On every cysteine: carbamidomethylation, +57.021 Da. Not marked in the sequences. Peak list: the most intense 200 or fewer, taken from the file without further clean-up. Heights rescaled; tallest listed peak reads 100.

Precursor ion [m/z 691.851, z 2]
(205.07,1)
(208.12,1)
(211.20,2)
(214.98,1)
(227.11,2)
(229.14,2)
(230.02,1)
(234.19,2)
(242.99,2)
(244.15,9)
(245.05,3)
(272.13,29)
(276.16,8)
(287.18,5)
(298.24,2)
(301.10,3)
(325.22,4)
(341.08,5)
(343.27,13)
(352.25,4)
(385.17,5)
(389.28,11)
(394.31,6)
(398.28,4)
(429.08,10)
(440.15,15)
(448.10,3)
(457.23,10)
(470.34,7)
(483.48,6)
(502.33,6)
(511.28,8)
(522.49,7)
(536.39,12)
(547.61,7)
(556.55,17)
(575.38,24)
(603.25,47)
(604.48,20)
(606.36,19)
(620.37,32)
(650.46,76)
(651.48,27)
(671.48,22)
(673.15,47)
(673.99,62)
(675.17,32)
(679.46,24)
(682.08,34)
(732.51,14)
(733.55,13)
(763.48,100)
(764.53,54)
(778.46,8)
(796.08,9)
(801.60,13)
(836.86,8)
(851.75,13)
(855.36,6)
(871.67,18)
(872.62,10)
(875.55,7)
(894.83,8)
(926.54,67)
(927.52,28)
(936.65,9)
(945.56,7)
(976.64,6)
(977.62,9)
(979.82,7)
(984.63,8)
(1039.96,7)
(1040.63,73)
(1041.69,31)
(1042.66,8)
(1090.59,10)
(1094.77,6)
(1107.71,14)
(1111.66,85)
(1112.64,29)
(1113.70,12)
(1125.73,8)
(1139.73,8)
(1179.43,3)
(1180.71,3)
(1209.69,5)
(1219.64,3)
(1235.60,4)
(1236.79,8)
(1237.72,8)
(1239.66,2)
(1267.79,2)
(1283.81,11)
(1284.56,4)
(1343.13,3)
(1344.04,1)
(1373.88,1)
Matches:
1. DGVANYINFIEK, probability 99%
Formula: C63H95N15O20; Cleavages seen: 9 of 11; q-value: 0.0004; Observed mass: 1381.687 Da; Residues whose order the peaks leave open: D1-V3
Matched peaks: 276.16 = y2; 389.28 = y3; 536.39 = y4; 650.46 = y5; 763.48 = y6; 926.54 = y7; 1040.63 = y8; 1111.66 = y9; 556.55 = y9^2+; 272.13 = b3; 343.27 = b4; 457.23 = b5; 620.37 = b6; 1107.71 = b10; 1236.79 = b11; 325.22 = b4-H2O; 440.15 = b5-NH3; 976.64 = b9-H2O; 1090.59 = b10-NH3; 1219.64 = b11-NH3; 244.15 = a3; 651.48 = y5 isotope; 764.53 = y6 isotope; 927.52 = y7 isotope; 1041.69 = y8 isotope; 1112.64 = y9 isotope; 1237.72 = b11 isotope

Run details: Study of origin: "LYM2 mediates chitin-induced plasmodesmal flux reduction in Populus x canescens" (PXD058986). The biological source of the sample is Populus tremula x Populus alba. Recorded for this sample: strain: INRA 717-1B4; material: leaf; extract: chitin bead affinity pull-down, SDS-PAGE gel slice in-gel tryptic digest. The enzyme used for digestion was trypsin. Measurements were performed with LTQ Orbitrap Velos as the instrument. Fragments were measured at unit resolution, so match them within 0.5 m/z.